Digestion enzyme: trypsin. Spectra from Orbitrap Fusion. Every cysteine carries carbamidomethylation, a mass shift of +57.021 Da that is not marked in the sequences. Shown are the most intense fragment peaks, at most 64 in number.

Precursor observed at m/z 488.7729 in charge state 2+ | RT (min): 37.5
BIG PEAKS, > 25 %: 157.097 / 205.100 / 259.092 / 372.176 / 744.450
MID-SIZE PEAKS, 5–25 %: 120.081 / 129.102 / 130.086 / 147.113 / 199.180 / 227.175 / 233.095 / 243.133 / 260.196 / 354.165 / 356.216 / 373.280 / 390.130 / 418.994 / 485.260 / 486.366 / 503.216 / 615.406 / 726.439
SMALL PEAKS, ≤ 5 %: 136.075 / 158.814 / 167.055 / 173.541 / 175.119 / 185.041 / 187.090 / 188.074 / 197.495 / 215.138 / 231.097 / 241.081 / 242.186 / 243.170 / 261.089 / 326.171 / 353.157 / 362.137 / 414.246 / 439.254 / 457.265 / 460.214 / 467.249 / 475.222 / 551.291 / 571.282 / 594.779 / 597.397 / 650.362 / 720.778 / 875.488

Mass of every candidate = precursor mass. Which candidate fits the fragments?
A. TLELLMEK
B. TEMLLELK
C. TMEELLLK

Final answer: C, TMEELLLK.

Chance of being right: 0.99
Peak assignments: 147.113 is y1, 260.196 is y2, 373.280 is y3, 486.366 is y4, 615.406 is y5, 744.450 is y6, 875.488 is y7, 233.095 is b2, 362.137 is b3, 129.102 is y1-18, 130.086 is y1-17, 242.186 is y2-18, 243.170 is y2-17, 597.397 is y5-18, 726.439 is y6-18, 205.100 is a2, 354.165 is internal EEL-18, 356.216 is internal ELL, 372.176 is internal EEL, 390.130 is internal MEE, 485.260 is internal EELL, 503.216 is internal MEEL